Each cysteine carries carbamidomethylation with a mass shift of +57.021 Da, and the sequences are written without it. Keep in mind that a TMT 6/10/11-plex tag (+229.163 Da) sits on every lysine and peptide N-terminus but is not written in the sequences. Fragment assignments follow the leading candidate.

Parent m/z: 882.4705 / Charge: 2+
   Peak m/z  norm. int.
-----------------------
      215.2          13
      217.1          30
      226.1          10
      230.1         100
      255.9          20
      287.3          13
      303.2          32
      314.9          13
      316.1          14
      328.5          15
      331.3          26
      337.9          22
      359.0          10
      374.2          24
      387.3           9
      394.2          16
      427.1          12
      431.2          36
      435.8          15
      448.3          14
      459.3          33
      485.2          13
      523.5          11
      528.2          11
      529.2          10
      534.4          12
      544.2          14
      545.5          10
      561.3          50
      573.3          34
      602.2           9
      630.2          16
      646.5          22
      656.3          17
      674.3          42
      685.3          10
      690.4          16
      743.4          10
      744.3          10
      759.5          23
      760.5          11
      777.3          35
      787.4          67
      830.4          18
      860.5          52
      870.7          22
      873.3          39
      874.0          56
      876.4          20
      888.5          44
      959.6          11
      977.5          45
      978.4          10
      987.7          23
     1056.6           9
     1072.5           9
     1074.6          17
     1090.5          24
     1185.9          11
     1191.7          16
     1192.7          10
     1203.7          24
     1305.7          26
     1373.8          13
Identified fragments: a1 = 303.2, b1 = 331.3, y3-NH3 = 374.2, a2 or y4-NH3 = 431.2, y4 = 448.3, b2 = 459.3, y5-NH3 = 544.2, y5 = 561.3, b3 = 573.3, b4-H2O = 656.3, b4 = 674.3, y6 = 690.4, a5 = 759.5, y7 = 777.3, b5 = 787.4, a6 = 860.5, precursor-H2O(2+) = 873.3, y8 = 876.4, b6 = 888.5, a7 or y9-H2O = 959.6, y9 = 977.5, y9 isotope = 978.4, b7 = 987.7, b8-H2O = 1056.6, b8 = 1074.6, y10 = 1090.5, y11 = 1191.7, y11 isotope = 1192.7, b9 = 1203.7, y12 = 1305.7, b11 = 1373.8
Candidate sequences:
1) TQNTITVSELGSER (99%)
Chemical formula: C70[13C]4H127N20[15N]O28
Monoisotopic mass: 1762.9264 Da
Precursor mass error: +0.0 ppm
Intensity explained: 59%
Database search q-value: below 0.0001
Source protein: Phospholipid-transporting ATPase IC (Atp8b1, Q148W0)
Location: 573-586
Measured neutral mass: 1762.926 Da
Residues the ladder does not order: S12-R14

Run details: Sample organism: Mus musculus. Proteolysis: trypsin. The mass spectrometer used for acquisition was Orbitrap Eclipse. Fragments were measured at unit resolution, so match them within 0.5 m/z.